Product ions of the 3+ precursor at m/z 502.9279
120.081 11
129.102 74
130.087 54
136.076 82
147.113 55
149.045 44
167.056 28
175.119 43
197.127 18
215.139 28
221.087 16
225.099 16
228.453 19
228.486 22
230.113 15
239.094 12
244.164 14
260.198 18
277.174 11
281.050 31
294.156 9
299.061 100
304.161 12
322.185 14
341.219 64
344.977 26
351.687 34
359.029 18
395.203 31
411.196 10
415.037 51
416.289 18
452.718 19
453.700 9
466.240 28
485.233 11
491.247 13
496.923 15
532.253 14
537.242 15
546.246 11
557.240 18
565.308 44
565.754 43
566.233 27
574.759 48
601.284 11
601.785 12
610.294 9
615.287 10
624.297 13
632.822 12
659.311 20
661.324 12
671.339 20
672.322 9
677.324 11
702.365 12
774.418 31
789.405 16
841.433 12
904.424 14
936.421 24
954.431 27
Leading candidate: ELYRDYNHGVLK
Probability correct: 99%
From protein: Protein ARV1 (ARV1, Q9H2C2)
Residues: 43-54
Protein's organism: Homo sapiens
Precursor neutral mass: 1505.762 Da
Assignments: y1 = 147.11, y2 = 260.20, y4 = 416.29, y5++ = 277.17, y10++ = 632.82, b5 = 677.32, b7 = 954.43, b8++ = 546.25, b9++ = 574.76, b10++ = 624.30, y1-H2O = 129.10, y1-NH3 = 130.09, b5-H2O = 659.31, b7-H2O = 936.42, b8-H2O++ = 537.24, b9-H2O++ = 565.75, b10-H2O++ = 615.29, b11-NH3++ = 672.32, a2 = 215.14, parent-H2O+++ = 496.92, int HGV = 294.16, immonium Y = 136.08

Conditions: This one is from Homo sapiens. Conditions of this sample: strain: HEK-293T; material: nuclear extract; extract: mNeonGreen-Trap immunoprecipitation. Protease used: trypsin. Instrument and fragmentation method: Orbitrap Exploris 480, HCD.